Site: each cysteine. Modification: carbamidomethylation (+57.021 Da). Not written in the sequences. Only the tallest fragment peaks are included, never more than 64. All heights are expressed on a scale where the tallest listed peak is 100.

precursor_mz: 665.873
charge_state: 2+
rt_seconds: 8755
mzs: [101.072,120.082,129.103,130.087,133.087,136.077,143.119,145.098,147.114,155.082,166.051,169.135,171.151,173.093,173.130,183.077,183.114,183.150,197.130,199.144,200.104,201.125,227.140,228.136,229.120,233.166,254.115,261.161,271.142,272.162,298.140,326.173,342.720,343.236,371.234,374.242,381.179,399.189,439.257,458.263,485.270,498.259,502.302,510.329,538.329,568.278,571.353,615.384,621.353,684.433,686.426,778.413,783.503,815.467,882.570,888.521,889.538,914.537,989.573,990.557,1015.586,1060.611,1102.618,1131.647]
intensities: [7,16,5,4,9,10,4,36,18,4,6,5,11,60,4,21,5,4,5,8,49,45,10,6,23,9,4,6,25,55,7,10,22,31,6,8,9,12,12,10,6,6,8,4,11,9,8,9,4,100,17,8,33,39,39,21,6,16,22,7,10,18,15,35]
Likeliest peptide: AQAATGFLLDPVK
How sure: 0.90
Not ruled out: none found
Formula: C61H99N15O18
Calculated mass: 1329.7293 Da
Taxon: Homo sapiens
Order not fixed by the main ion series: A1-Q2, G6-F7, P11-V12
Peak identities: 147.114 is y1; 343.236 is y3; 458.263 is y4; 571.353 is y5; 684.433 is y6; 342.720 is y6++; 888.521 is y8; 989.573 is y9; 1060.611 is y10; 1131.647 is y11; 200.104 is b2; 271.142 is b3; 129.103 is y1-H2O; 130.087 is y1-NH3; 621.353 is y12-H2O++; 183.077 is b2-NH3; 254.115 is b3-NH3; 326.173 is LDP internal; 439.257 is LLDP internal; 101.072 is immonium Q; 120.082 is immonium F
Further peaks fit a co-eluting peptide: DLSTVEALQNLK (2+, m/z 665.86): 229.120 is b2; 374.242 is y3; 502.302 is y4; 615.384 is y5; 686.426 is y6; 815.467 is y7; 914.537 is y8; 1015.586 is y9; 1102.618 is y10

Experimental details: Source organism: Homo sapiens. The spectra were recorded with HCD fragmentation.